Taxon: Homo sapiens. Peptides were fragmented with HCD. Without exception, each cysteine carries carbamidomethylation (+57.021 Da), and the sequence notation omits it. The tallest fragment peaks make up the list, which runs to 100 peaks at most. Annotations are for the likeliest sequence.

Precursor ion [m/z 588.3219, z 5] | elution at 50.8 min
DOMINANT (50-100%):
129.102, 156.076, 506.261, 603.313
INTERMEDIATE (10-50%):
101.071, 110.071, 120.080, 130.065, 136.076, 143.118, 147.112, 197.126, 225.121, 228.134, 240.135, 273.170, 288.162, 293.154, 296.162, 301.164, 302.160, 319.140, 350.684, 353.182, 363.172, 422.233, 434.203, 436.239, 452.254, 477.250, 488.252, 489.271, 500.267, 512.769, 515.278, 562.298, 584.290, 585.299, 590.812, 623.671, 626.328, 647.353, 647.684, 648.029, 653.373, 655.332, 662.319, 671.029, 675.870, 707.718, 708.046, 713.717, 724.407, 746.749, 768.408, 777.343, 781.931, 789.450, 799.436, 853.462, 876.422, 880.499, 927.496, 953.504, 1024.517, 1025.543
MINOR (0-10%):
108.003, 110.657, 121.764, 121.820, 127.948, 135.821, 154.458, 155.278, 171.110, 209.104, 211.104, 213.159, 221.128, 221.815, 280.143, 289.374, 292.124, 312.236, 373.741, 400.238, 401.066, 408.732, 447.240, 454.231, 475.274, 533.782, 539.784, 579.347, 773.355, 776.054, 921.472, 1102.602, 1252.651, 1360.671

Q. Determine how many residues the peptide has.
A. It contains 27 residues.

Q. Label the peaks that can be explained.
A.
603.31	b5
506.26	b4
156.08	y1
799.44	b7
302.16	b5++
488.25	b4-H2O
671.03	y19+++
590.81	y11++
110.07	Imm-H
675.87	y13++
136.08	Imm-Y
350.68	b6++
953.50	y8
655.33	y5
101.07	Imm-Q
768.41	y6
626.33	y12++
623.67	y17+++
1024.52	y9
647.68	y18+++ isotope
713.72	y20+++
585.30	b5-H2O
789.45	y15++
512.77	y9++
584.29	y4
240.14	b2-H2O
319.14	y2
296.16	internal TPP
228.13	internal VQ
647.35	y18+++
120.08	Imm-F
434.20	internal QAAY
197.13	internal PV
927.50	b8
853.46	y16++
293.15	b5-H2O++
746.75	y21+++
562.30	y10++
477.25	y8++
209.10	internal AH
447.24	y3
1360.67	b12

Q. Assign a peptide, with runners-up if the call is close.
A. {"KEFTPPVQAAYQKVVAGVANALAHKYH": 0.99}

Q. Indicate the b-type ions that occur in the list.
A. b4, b5, b6, b7, b8 and b12.